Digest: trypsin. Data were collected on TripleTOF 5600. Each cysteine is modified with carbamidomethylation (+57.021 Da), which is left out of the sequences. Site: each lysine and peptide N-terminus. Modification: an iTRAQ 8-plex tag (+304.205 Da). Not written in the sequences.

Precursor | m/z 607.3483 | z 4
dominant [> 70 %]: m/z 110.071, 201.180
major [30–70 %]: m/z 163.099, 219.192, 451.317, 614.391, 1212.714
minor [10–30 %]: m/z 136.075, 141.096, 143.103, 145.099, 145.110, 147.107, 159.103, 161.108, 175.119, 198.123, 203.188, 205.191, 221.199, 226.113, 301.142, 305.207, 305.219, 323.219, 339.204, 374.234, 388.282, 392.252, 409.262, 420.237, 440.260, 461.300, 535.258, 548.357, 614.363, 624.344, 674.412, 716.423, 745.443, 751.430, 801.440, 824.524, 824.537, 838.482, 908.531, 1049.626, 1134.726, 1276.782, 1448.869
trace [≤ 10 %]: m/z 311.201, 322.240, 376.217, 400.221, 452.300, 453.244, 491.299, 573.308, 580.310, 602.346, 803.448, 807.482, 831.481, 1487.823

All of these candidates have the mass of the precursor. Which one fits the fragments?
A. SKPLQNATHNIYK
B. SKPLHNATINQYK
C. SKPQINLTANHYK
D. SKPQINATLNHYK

D - SKPQINATLNHYK.

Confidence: 0.99
Interpreted peaks:
110.071	imm H
136.075	imm Y
339.204	internal PQI
376.217	y3++
392.252	b1
400.221	internal INAT
451.317	y1
452.300	b3-H2O++
453.244	internal PQIN
461.300	b3++
614.391	y2
624.344	y8-NH3++
674.412	b7++
716.423	b8-NH3++
751.430	y3
824.537	b2
1276.782	b6
1448.869	b8
1487.823	y10-H2O